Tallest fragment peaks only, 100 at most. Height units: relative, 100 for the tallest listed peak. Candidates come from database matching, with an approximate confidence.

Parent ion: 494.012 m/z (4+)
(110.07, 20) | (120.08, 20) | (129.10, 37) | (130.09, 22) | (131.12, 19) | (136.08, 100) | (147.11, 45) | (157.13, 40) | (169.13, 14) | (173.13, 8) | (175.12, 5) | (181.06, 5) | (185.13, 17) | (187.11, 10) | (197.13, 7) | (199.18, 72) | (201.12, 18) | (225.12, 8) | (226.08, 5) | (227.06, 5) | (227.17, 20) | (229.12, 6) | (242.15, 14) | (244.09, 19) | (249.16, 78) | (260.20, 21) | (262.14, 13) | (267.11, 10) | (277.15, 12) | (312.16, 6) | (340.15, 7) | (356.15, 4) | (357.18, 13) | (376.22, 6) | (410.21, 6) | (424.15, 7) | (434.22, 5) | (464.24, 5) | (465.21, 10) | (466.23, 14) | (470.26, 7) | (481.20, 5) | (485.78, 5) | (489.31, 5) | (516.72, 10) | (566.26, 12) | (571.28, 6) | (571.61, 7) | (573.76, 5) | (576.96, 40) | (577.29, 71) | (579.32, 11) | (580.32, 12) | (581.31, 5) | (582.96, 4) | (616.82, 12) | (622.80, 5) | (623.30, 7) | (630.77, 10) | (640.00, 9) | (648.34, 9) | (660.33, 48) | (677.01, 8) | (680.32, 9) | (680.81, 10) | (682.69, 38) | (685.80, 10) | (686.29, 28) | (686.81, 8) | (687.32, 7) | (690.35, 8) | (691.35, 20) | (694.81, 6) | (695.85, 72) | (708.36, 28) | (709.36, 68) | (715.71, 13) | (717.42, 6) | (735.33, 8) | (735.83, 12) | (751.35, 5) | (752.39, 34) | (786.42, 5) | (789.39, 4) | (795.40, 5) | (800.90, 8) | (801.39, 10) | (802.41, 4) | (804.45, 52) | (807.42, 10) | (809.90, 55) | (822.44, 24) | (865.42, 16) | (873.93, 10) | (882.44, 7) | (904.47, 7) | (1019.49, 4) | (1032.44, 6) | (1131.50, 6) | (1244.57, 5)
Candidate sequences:
1. ILQDIASGRHSFC[Carbamidomethyl]EVLK - very strong, 99%
Elemental formula: C86H141N25O26S; Theoretical neutral mass: 1972.0200 Da; Share of listed intensity explained: 34%; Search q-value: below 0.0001; Protein match: NADH-ubiquinone oxidoreductase 75 kDa subunit, mitochondrial (Ndufs1, Q91VD9); Measured neutral mass: 1972.019 Da; Stretches of unproven order: G8-R9, C13-V15
Interpreted peaks: 199.18: a2 | 695.85: y12 2+ | 809.90: y14 2+ | 660.33: y11 2+ | 147.11: y1 | 129.10: y1-H2O | 752.39: y13 2+ | 130.09: y1-NH3 | 260.20: y2 | 110.07: immonium H | 120.08: immonium F | 227.17: b2 | 865.42: y7-NH3 | 357.18: internal-LQD | 616.82: y10 2+ | 801.39: y14-NH3 2+ | 873.93: y15 2+ | 648.34: y5 | 800.90: y14-H2O 2+ | 470.26: b4 | 882.44: y7 | 581.31: b11-NH3 2+ | 464.24: y12 3+ | 795.40: y6 | 582.96: y15 3+ | 1019.49: y8
Probable second peptide in the scan: ALSDLIGATK (2+, m/z 494.79): 185.13: b2 | 376.22: y4 | 489.31: y5 | 717.42: y7 | 804.45: y8

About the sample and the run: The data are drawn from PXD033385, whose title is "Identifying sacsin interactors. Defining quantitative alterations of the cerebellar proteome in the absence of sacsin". Organisms in this study: Homo sapiens and Mus musculus. The peptides result from digestion with trypsin. Peptides were fragmented with HCD.